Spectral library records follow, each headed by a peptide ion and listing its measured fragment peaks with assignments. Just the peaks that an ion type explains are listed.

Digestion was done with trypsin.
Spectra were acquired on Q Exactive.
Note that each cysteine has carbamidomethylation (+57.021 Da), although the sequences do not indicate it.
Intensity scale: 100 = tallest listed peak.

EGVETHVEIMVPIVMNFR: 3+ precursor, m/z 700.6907
104.0525	54	imm(M)
110.0711	15	imm(H)
120.0807	27	imm(F)
158.0932	8	y1-NH3
175.1190	18	y1
183.1484	77	int PI-CO
211.1429	30	int PI
310.2128	10	int VPI
438.7382	7	y7²⁺
567.2654	38	y4
635.2740	9	b6-H2O
653.2836	9	b6
666.3368	100	y5
752.3456	23	b7
779.4167	39	y6
863.3878	44	b8-H2O
881.3958	50	b8
976.4611	33	b9-H2O
994.4755	49	b9
1125.5154	18	b10
ID confidence: near certain, 99%

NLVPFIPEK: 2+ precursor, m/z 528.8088
84.0450	2	imm(E-H2O)
84.0814	5	imm(K-NH3)
86.0972	35	imm(L/I)
102.0557	3	imm(E)
120.0811	6	imm(F)
129.1026	8	y1-H2O
130.0866	3	y1-NH3
147.1130	11	y1
197.1289	3	int VP
199.1078	4	int PE-CO
200.1398	64	a2
211.1080	3	b2-NH3
217.1338	8	int PF-CO
227.1030	11	int PE
228.1347	38	b2
245.1287	25	int PF
258.1450	4	y2-H2O
276.1558	5	y2
309.1927	5	b3-H2O
310.1762	5	b3-NH3
327.2029	24	b3
344.1971	5	int VPF
355.1972	7	y3-H2O
358.2129	8	int PFI
373.2086	100	y3
457.2820	3	int LVPF
486.2928	12	y4
633.3605	4	y5
730.4144	50	y6
829.4808	9	y7
ID confidence: near certain, 99%

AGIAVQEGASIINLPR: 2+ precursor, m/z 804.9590
101.0714	9	a2
143.1183	12	int GI-CO
171.1130	11	int GI
175.1187	6	y1
228.1345	12	int VQ
242.1502	72	b3
255.1448	12	y2-NH3
258.1089	8	int QE
272.1716	23	y2
285.1924	13	a4
299.1727	14	int AVQ
313.1875	45	b4
384.2601	12	a5
385.2554	4	y3
412.2586	6	b5
499.2966	11	y4
590.3242	4	y11-H2O²⁺
612.3777	14	y5
797.4172	4	b9
812.5026	22	y7
883.5400	8	y8
940.5590	100	y9
1069.5979	87	y10
1180.6173	26	y11-NH3
1197.6555	98	y11
1296.7112	35	y12
ID confidence: near certain, 99%